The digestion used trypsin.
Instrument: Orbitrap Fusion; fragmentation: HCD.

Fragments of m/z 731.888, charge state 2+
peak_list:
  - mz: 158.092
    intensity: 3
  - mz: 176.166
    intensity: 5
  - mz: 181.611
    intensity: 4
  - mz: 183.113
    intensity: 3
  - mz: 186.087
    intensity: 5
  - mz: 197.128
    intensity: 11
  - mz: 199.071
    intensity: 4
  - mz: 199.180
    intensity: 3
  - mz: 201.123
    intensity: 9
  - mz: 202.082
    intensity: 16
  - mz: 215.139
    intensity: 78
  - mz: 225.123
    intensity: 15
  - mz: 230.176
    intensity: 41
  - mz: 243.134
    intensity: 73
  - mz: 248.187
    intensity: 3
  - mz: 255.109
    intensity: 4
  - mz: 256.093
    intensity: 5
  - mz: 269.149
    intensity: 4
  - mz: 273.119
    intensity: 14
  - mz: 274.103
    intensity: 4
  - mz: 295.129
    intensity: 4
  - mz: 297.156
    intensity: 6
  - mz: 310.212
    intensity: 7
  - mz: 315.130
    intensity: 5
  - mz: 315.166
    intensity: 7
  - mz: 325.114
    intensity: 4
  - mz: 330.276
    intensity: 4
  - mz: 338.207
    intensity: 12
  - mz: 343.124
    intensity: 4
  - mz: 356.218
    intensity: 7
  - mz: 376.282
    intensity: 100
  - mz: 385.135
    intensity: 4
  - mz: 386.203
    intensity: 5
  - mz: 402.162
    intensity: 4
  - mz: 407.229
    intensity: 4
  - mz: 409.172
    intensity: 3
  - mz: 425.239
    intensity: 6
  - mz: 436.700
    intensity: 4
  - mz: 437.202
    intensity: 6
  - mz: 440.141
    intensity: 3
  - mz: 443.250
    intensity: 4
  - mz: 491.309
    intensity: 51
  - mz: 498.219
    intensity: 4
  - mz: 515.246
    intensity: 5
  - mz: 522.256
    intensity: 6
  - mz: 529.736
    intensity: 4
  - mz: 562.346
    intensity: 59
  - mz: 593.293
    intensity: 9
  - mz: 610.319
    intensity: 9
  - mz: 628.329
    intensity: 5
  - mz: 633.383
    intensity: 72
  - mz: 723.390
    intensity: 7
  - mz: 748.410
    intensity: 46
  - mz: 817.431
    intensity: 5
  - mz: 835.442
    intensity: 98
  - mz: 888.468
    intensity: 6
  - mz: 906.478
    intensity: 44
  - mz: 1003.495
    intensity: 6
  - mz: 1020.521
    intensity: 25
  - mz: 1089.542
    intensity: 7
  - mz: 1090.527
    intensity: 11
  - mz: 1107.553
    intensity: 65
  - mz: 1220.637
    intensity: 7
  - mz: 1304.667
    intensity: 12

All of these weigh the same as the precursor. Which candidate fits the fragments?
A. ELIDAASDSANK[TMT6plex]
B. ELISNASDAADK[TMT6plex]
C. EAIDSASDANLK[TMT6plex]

B: ELISNASDAADK[TMT6plex].

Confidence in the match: 0.99
Peak identities:
mz,ion
376.282,y1
835.442,y6
215.139,a2
243.134,b2
633.383,y4
1107.553,y9
562.346,y3
491.309,y2
748.410,y5
906.478,y7
1020.521,y8
202.082,int(SN)
225.123,b2-H2O
273.119,int(SNA)
338.207,b3-H2O
1090.527,y9-NH3
201.123,int(IS)
610.319,b6-H2O
315.166,int(ISN)
1220.637,y10
1089.542,y9-H2O
356.218,b3
1003.495,y8-NH3
425.239,b4-H2O
888.468,y7-H2O
297.156,int(ISN-H2O)
817.431,y6-H2O
386.203,int(ISNA)
628.329,b6
186.087,int(NA)
256.093,int(ASD-H2O)
274.103,int(ASD)
255.109,int(SNA-H2O)
443.250,b4
158.092,int(NA-CO)
183.113,int(IS-H2O)